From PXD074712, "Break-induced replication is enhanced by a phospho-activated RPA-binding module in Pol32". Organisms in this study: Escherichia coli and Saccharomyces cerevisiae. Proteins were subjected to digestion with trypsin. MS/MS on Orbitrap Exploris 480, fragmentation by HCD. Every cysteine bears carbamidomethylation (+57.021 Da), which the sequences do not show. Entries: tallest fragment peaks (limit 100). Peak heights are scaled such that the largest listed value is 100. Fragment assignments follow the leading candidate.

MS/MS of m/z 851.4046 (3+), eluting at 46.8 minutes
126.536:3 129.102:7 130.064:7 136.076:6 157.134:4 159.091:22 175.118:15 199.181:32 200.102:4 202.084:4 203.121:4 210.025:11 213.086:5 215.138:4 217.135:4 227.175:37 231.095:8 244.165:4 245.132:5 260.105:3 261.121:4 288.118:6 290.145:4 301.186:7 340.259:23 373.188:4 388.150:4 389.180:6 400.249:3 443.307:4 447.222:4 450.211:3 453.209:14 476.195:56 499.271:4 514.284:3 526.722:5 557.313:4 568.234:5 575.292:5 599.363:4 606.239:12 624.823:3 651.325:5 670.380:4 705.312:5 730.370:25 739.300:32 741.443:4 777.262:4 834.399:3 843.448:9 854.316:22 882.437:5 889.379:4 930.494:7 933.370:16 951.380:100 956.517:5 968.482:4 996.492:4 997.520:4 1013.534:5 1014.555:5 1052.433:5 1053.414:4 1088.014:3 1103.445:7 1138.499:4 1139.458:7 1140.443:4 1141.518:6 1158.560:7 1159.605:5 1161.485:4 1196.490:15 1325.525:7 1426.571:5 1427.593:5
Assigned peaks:
m/z 136.08: immonium Y
m/z 175.12: y1
m/z 199.18: a2
m/z 200.10: int QA
m/z 213.09: int PN(+0.98)
m/z 215.14: int LT
m/z 217.14: int LM-CO
m/z 227.18: b2
m/z 245.13: int LM
m/z 260.11: int MQ
m/z 288.12: int TEG
m/z 290.15: y2
m/z 340.26: b3
m/z 373.19: int LMQ
m/z 453.21: y3
m/z 476.20: y8^2
m/z 526.72: y9^2
m/z 568.23: y4
m/z 599.36: b5
m/z 739.30: y6
m/z 741.44: b7
m/z 854.32: y7
m/z 933.37: y8-H2O
m/z 951.38: y8
m/z 956.52: b9
m/z 1013.53: b10
m/z 1052.43: y9
m/z 1139.46: y10
m/z 1196.49: y11
m/z 1325.53: y12
m/z 1426.57: y13
Proposed peptide: IILMQAANTGLTEGSTPN(+0.98)GNDYDR
Probability correct: 99%
Calculated monoisotopic mass: 2551.1860 Da
Precursor mass error: +2.3 ppm
Cleavages seen: 18 of 23
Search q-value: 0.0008